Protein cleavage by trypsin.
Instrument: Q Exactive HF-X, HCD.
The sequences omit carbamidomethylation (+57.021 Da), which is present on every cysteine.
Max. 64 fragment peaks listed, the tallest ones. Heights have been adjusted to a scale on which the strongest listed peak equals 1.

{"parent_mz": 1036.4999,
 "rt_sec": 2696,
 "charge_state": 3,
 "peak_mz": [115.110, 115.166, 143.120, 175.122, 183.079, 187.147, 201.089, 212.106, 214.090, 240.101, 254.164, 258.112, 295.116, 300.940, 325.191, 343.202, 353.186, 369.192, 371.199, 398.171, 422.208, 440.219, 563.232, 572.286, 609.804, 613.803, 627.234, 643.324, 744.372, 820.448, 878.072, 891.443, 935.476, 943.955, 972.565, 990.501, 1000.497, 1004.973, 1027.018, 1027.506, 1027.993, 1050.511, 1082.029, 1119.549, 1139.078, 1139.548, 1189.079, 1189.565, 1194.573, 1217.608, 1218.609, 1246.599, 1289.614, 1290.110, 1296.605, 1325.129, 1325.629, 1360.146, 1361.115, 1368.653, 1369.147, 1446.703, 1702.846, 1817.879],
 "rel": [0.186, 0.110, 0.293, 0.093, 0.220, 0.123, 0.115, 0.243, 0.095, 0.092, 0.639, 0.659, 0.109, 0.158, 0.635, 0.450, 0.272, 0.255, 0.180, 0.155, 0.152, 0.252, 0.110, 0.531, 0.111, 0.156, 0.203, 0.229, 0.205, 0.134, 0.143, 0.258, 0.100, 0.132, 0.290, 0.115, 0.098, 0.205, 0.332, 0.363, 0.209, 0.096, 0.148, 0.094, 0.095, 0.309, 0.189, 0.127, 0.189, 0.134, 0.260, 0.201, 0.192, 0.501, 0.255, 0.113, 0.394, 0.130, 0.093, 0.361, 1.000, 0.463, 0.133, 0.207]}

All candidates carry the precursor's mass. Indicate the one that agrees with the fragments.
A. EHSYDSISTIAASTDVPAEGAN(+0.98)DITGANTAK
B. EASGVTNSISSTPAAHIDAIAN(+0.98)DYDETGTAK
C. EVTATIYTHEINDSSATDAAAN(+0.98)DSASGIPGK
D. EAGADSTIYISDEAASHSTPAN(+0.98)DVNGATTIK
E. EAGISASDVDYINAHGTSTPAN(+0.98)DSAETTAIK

Answer: E

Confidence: almost certain, 98%
Peak labels:
  183.079 b2-H2O
  201.089 b2
  240.101 b3-H2O
  258.112 b3
  343.202 a4
  353.186 b4-H2O
  371.199 b4
  440.219 b5-H2O
  609.804 y12²⁺
  820.448 y8
  935.476 y9
  943.955 y19²⁺
  1000.497 y20²⁺
  1050.511 y10
  1082.029 y21²⁺
  1139.548 y22²⁺
  1189.079 y23²⁺
  1218.609 y12
  1246.599 y24²⁺
  1290.110 y25²⁺
  1325.629 y26²⁺
  1360.146 y27-H2O²⁺
  1369.147 y27²⁺